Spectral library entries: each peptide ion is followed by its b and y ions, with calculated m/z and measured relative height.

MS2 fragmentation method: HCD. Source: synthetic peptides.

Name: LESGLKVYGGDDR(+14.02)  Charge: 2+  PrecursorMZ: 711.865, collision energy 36
189.135 49 y1
243.134 23 b2
304.162 80 y2
330.166 4 b3
387.187 18 b4
462.233 5 y8++
500.271 5 b5
533.231 31 y5
590.801 17 y11++
655.323 13 y12++
696.295 100 y6
727.435 6 b7
795.363 84 y7
923.458 47 y8
1093.564 4 y10
1119.568 4 b11
1180.596 21 y11

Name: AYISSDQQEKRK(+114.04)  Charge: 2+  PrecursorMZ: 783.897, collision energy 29
235.108 74 b2
261.156 7 y1
348.192 23 b3
417.257 15 y2
435.224 14 b4
465.759 14 y6++
545.352 28 y3
566.789 27 y8++
610.305 78 y9++
653.823 9 b11++
666.847 100 y10++
674.394 10 y4
748.379 28 y11++
802.453 22 y5
930.512 36 y6
1045.538 25 y7
1132.571 45 y8
1219.603 95 y9
1332.687 19 y10

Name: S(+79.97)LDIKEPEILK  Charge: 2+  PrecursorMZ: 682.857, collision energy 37
147.113 74 y1
260.197 62 y2
281.090 7 b2
373.281 23 y3
396.117 11 b3
428.761 12 y7++
485.303 13 y8++
542.816 12 y9++
599.376 100 y5
728.419 42 y6
856.514 71 y7
969.598 29 y8
1084.625 16 y9

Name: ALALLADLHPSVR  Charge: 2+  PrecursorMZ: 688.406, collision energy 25
175.119 6 y1
185.128 15 b2
256.166 45 b3
361.219 3 y3
369.250 55 b4
447.743 7 y8++
458.272 78 y4
482.334 23 b5
504.285 21 y9++
553.371 11 b6
560.827 33 y10++
595.331 45 y5
596.346 52 y11++
652.888 6 y12++
668.398 22 b7
708.415 33 y6
781.482 14 b8
823.442 48 y7
894.479 100 y8
918.541 39 b9
1007.563 60 y9
1015.594 3 b10
1120.647 12 y10
1191.684 10 y11
1201.694 4 b12

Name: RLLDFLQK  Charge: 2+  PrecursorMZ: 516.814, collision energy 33
147.113 31 y1
270.192 2 b2
275.171 15 y2
379.732 3 b6++
383.277 4 b3
388.255 4 y3
498.303 80 b4
535.324 15 y4
645.372 94 b5
758.456 100 b6
763.435 3 y6
876.519 3 y7
886.515 44 b7

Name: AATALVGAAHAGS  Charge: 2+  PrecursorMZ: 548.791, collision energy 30
143.081 11 b2
163.071 3 y2
244.129 25 b3
315.166 27 b4
371.167 23 y4
428.250 26 b5
442.204 10 y5
513.242 12 y6
527.319 5 b6
570.263 100 y7
669.331 85 y8
782.416 45 y9
853.453 20 y10
954.500 8 y11

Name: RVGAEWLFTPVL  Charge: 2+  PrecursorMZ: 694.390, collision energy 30
132.102 5 y1
231.170 11 y2
328.223 100 y3
350.182 4 b6++
406.724 11 b7++
429.271 19 y4
480.259 5 b8++
513.278 10 b5
530.782 15 b9++
579.309 7 b10++
699.357 16 b6
812.441 39 b7
959.510 38 b8
1060.557 85 b9
1256.679 5 b11

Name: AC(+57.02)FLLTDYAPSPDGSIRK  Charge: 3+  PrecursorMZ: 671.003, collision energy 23
232.075 42 b2
379.143 21 b3
386.719 5 y7++
478.762 15 y9++
492.228 13 b4
514.280 5 y10++
560.352 3 y5
595.812 8 y11++
605.312 11 b5
653.325 15 y12++
703.849 50 y13++
706.359 2 b6
760.391 50 y14++
772.431 5 y7
816.933 42 y15++
821.386 3 b7
859.463 2 y8
890.467 100 y16++
956.516 16 y9
1027.553 3 y10
1055.487 3 b9

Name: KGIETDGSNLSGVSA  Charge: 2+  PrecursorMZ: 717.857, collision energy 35
177.087 100 y2
186.124 3 b2
276.155 4 y3
299.208 6 b3
333.177 2 y4
394.693 2 b8++
420.209 4 y5
428.250 10 b4
451.714 7 b9++
508.256 13 b10++
529.298 6 b5
551.772 5 b11++
580.283 8 b12++
644.325 15 b6
673.333 5 b14++
701.346 8 b7
788.378 13 b8
902.421 67 b9
1015.505 17 b10
1102.537 12 b11
1159.559 45 b12
1258.627 9 b13